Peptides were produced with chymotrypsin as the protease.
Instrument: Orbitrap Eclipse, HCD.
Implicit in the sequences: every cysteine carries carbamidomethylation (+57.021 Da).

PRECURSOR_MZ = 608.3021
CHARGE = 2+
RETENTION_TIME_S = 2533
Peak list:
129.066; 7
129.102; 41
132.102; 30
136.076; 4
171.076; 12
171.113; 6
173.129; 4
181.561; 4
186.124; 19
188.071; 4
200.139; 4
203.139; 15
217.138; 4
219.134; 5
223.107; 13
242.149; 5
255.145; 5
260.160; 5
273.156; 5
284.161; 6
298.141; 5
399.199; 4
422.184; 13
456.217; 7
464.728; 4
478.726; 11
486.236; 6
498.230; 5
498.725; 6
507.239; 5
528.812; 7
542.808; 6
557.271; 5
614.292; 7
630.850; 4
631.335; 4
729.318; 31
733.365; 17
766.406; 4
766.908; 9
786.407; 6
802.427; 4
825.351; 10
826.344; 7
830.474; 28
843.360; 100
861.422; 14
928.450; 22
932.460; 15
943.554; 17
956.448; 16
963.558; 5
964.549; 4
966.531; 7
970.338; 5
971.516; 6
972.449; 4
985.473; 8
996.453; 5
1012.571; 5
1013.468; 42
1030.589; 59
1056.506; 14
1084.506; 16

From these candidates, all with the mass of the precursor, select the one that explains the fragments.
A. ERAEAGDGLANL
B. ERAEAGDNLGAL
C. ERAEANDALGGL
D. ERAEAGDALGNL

Answer: B
The matched b and y ions number 6 for A, 14 for B, 4 for C and 6 for D.

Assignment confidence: 0.99
Assigned peaks: 129.066 internal AG, 132.102 y1, 171.113 internal LG, 203.139 y2, 242.149 y3-H2O, 260.160 y3, 422.184 b8(2+), 478.726 b9(2+), 486.236 b4, 498.230 b10-H2O(2+), 498.725 b10-NH3(2+), 507.239 b10(2+), 557.271 b5, 614.292 b6, 729.318 b7, 825.351 b8-H2O, 826.344 b8-NH3, 843.360 b8, 928.450 a9, 956.448 b9, 985.473 a10, 996.453 b10-NH3, 1013.468 b10, 1056.506 a11, 1084.506 b11
Another precursor seems to contribute: GKSLTERAQLL [z=2] - 186.124 b2, 273.156 b3, 830.474 y7, 943.554 y8, 1030.589 y9